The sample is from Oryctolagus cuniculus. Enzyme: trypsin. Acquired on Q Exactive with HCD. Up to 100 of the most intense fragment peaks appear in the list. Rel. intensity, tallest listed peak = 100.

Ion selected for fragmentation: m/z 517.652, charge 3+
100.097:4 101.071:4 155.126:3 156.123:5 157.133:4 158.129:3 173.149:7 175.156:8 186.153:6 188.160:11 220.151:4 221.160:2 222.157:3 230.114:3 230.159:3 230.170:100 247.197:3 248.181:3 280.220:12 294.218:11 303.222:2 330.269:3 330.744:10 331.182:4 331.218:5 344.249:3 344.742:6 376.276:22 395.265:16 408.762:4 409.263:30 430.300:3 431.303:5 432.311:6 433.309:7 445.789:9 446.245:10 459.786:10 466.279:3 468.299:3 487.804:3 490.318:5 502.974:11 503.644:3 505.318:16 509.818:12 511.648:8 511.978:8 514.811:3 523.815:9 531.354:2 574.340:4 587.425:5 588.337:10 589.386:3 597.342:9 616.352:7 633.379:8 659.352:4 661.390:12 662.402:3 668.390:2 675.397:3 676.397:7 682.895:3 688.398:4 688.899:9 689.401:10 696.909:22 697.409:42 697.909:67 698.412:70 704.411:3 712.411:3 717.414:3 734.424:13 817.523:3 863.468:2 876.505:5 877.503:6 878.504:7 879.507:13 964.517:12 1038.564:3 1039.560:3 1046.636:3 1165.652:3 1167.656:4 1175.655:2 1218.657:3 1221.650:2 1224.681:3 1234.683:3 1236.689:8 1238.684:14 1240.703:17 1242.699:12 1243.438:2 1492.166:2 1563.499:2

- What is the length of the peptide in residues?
  Length: 7 residues.

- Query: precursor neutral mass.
  1549.934 Da, obtained as 3 × (m/z − 1.00728).

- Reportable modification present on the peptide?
  Yes. Modification(s): a TMT 6/10/11-plex tag on the N-terminus, a TMT 6/10/11-plex tag on K1 and a TMT 6/10/11-plex tag on K7.

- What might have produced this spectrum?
  (tmt)-K(tmt)TETQEK(tmt)
Estimated probability: 99%
Other contenders: n/a

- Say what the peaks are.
  230.17 -> tag ion | 409.26 -> b3^2+ | 376.28 -> y1 | 505.32 -> y2 | 734.42 -> y4 | 964.52 -> y6 | 294.22 -> b1^2+ | 459.79 -> b4^2+ | 588.34 -> b6^2+ | 523.82 -> b5^2+ | 511.98 -> p-17^3+ | 511.65 -> p-18^3+ | 633.38 -> y3 | 616.35 -> y3-17 | 344.74 -> b2^2+ | 587.43 -> b1 | 101.07 -> imm. Q | 514.81 -> b5-18^2+ | 817.52 -> b3 | 863.47 -> y5

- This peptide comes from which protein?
  Thymosin beta-4 (TMSB4, P34032), residues 20 to 26 (not unique: other genes encoding it, 2).

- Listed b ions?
  b1, b2, b3, b4, b5 and b6.

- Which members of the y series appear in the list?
  y1, y2, y3, y4, y5 and y6.